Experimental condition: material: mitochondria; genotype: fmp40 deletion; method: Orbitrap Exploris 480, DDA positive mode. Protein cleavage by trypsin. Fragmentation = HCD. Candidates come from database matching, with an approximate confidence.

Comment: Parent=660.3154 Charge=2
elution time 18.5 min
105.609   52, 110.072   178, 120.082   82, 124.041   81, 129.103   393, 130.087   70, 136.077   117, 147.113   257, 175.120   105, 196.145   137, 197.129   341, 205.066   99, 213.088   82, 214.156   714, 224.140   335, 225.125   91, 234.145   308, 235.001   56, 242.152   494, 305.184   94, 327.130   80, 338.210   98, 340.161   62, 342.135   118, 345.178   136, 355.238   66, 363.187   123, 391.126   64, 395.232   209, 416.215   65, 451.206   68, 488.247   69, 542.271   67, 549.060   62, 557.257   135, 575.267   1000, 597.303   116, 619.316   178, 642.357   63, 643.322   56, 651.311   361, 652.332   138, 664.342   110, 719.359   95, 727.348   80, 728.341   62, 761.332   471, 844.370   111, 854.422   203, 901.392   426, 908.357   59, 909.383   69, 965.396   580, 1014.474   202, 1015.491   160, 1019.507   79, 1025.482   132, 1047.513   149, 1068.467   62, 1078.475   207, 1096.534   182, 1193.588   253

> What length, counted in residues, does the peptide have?
The peptide is 12 residues long.

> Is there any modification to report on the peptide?
Yes, record oxidation on M5.

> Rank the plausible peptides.
QLIGM[Oxidation]GEPDESK
P(correct): 0.99

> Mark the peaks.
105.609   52 unknown, 110.072   178 unknown, 120.082   82 unknown, 124.041   81 unknown, 129.103   393 y1-H2O, 130.087   70 y1-NH3, 136.077   117 unknown, 147.113   257 y1, 175.120   105 unknown, 196.145   137 unknown, 197.129   341 unknown, 205.066   99 internal GM[Oxidation], 213.088   82 internal PD, 214.156   714 a2, 224.140   335 b2-H2O, 225.125   91 b2-NH3, 234.145   308 y2, 235.001   56 unknown, 242.152   494 b2, 305.184   94 unknown, 327.130   80 unknown, 338.210   98 b3-NH3, 340.161   62 unknown, 342.135   118 unknown, 345.178   136 y3-H2O, 355.238   66 b3, 363.187   123 y3, 391.126   64 internal GM[Oxidation]GE, 395.232   209 b4-NH3, 416.215   65 unknown, 451.206   68 unknown, 488.247   69 unknown, 542.271   67 b5-NH3, 549.060   62 unknown, 557.257   135 y5-H2O, 575.267   1000 y5, 597.303   116 unknown, 619.316   178 unknown, 642.357   63 unknown, 643.322   56 unknown, 651.311   361 prec-H2O(2+), 652.332   138 unknown, 664.342   110 unknown, 719.359   95 unknown, 727.348   80 b7-H2O, 728.341   62 b7-NH3, 761.332   471 y7, 844.370   111 y8-CH4SO, 854.422   203 unknown, 901.392   426 y9-CH4SO, 908.357   59 y8, 909.383   69 unknown, 965.396   580 y9, 1014.474   202 y10-CH4SO, 1015.491   160 unknown, 1019.507   79 unknown, 1025.482   132 unknown, 1047.513   149 unknown, 1068.467   62 b10-H2O, 1078.475   207 y10, 1096.534   182 unknown, 1193.588   253 unknown

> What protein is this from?
Putative N-terminal acetyltransferase 2 (NAT2, P37293), residues 140 to 151.

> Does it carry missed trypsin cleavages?
Count: 0.